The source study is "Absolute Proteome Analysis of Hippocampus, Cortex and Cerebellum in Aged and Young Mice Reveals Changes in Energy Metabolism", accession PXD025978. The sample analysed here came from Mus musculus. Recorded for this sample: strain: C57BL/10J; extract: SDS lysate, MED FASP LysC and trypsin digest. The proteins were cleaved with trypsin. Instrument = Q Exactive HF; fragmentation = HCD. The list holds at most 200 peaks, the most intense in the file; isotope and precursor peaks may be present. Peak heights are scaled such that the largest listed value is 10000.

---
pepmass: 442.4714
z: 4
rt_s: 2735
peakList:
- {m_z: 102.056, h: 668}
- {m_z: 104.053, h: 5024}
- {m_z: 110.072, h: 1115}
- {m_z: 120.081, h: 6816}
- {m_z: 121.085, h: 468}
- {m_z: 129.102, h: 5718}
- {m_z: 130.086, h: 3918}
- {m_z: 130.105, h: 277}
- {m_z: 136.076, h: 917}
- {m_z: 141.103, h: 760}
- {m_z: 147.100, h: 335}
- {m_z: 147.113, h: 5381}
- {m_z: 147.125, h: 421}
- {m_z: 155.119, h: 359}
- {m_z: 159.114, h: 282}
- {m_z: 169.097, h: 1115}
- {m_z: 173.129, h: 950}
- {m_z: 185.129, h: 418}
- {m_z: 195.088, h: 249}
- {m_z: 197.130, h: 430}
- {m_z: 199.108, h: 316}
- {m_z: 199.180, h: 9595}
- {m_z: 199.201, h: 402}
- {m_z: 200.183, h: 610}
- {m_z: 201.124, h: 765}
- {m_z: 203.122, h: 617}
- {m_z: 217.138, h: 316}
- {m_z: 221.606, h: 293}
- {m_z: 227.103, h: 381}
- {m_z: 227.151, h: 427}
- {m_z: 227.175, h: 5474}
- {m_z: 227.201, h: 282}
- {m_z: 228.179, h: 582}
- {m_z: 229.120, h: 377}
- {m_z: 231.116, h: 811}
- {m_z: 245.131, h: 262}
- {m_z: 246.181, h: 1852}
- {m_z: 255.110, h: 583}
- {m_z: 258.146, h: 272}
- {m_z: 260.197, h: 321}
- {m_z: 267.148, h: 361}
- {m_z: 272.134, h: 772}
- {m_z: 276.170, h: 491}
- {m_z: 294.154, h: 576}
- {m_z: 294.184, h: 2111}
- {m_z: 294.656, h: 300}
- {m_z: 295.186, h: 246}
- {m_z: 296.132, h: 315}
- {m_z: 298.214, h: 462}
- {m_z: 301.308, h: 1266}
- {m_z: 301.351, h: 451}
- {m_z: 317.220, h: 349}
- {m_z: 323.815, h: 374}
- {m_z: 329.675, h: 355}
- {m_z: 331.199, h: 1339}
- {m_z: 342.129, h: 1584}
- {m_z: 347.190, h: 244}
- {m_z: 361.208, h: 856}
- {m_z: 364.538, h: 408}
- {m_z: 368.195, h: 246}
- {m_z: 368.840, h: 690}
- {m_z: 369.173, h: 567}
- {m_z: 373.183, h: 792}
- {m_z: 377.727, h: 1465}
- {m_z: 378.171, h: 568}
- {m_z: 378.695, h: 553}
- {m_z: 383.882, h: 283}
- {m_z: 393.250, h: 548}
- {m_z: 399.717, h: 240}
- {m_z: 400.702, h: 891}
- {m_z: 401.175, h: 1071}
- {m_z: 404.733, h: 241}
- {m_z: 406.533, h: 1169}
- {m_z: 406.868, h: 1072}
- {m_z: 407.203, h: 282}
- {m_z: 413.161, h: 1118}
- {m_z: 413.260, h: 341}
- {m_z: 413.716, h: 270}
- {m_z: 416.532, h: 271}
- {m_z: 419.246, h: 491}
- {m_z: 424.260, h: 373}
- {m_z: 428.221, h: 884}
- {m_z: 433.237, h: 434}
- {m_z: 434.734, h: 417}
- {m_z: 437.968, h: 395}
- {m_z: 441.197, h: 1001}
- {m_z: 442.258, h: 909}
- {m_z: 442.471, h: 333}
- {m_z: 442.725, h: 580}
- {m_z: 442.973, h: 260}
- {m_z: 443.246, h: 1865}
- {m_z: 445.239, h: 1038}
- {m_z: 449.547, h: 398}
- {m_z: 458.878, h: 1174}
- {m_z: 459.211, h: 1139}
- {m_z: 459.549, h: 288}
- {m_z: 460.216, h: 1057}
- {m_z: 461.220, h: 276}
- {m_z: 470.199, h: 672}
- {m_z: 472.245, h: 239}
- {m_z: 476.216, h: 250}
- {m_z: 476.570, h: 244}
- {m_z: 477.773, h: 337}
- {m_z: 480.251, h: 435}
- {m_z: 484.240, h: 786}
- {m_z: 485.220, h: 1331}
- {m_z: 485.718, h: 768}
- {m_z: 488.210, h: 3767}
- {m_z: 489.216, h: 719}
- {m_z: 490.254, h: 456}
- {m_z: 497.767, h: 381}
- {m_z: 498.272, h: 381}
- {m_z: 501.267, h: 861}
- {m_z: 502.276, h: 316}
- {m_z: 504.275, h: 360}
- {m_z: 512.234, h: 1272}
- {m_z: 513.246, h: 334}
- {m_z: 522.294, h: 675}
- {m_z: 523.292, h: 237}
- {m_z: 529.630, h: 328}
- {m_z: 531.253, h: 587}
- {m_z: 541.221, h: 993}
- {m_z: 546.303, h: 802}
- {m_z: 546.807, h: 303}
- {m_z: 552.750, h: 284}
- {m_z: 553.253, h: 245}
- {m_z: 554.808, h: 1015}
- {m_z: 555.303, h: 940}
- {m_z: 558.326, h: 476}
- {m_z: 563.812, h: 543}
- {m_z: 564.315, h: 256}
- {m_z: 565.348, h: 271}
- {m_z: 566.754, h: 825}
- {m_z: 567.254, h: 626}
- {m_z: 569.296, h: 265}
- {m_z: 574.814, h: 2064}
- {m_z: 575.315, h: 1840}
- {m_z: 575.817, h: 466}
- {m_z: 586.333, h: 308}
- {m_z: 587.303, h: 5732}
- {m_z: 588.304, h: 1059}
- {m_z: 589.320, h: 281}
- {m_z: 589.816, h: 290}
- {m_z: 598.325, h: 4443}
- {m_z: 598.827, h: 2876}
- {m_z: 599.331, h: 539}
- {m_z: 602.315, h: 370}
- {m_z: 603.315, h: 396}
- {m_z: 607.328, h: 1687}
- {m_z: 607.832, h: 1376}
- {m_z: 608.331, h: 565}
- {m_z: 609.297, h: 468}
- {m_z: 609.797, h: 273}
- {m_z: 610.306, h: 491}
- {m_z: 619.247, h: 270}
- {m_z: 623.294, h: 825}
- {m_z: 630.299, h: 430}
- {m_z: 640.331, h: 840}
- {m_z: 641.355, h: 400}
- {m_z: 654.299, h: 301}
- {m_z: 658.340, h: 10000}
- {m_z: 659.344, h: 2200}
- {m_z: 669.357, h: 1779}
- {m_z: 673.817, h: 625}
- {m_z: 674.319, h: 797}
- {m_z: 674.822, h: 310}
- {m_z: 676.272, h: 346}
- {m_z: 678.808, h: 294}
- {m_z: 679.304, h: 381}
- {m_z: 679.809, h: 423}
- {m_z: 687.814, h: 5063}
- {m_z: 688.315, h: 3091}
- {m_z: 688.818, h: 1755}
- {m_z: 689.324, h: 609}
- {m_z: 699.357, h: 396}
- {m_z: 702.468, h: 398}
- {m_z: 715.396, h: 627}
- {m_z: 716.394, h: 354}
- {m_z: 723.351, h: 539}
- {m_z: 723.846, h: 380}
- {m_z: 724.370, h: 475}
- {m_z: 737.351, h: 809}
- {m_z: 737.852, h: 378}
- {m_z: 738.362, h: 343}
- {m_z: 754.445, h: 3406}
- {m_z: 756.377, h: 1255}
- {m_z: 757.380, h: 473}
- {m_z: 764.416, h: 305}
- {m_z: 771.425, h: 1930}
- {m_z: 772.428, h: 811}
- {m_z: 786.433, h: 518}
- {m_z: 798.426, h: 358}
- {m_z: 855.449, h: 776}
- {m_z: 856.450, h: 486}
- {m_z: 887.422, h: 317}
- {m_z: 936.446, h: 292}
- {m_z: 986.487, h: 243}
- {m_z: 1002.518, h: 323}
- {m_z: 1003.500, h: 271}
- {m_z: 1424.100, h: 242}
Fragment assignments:
ion	m/z
y1 +K	147.11
y2 +F	294.18
y3 +V	393.25
y3(2+)	197.13
y4 +E	522.29
y7(2+) +RYI	477.77
y8(2+) +H	546.30
y8(3+)	364.54
y9(2+) +G	574.81
y10(2+) +M	640.33
y13(4+) +RES	413.72
b2 +DR	272.13
b3 +E	401.18
b4 +S	488.21
b5 +M	619.25
b6 +G	676.27
b8(2+) +HR	485.22
b8(3+)	323.82
b9(2+) +Y	566.75
b9(3+)	378.17
b10(2+) +I	623.29
b11(2+) +E	687.81
b11(3+)	458.88
b12(2+) +V	737.35
y1-18	129.10
y1-17	130.09
y2-18	276.17
b2-17	255.11
b4-18	470.20
b8-18(2+)	476.22
b11-18(2+)	678.81
b11-17(2+)	679.30
a3	373.18
a4	460.22
p-18(4+)	437.97
p(4+)	442.47
internal-SMGH	413.16
Imm-E	102.06
Imm-M	104.05
Imm-H	110.07
Imm-F	120.08
Imm-Y	136.08
Imm-F M+1	121.09
y1-18 M+1	130.11
y2 M+1	295.19
p(4+) M+1	442.73
p(4+) M+2	442.97
b11(3+) M+1	459.21
b11(3+) M+2	459.55
a4 M+1	461.22
b8(2+) M+1	485.72
b4 M+1	489.22
y4 M+1	523.29
y8(2+) M+1	546.81
b9(2+) M+1	567.25
y9(2+) M+1	575.32
y9(2+) M+2	575.82
b11-17(2+) M+1	679.81
b11(2+) M+1	688.32
b11(2+) M+2	688.82
b11(2+) M+3	689.32
b12(2+) M+1	737.85
Leading candidate: DRESMGHRYIEVFK
Match confidence: near certain, 99%
Lower-ranked matches: n/a
Modified residues: none
Chemical formula: C77H119N23O23S
Monoisotopic mass: 1765.8570 Da
Mass error: -0.3 ppm
Backbone bonds with an ion: 13 of 13
Protein: Heterogeneous nuclear ribonucleoprotein F (Hnrnpf, Q9Z2X1)
Location: 74-87
Observed mass: 1765.856 Da
Stretches of unproven order: none
Likely co-fragmented peptide: LLAPEDVK (2+), giving b2 227.18, y2 246.18, b3 298.21, y3 361.21, y4 490.25, y5 587.30, y6 658.34, y7 771.43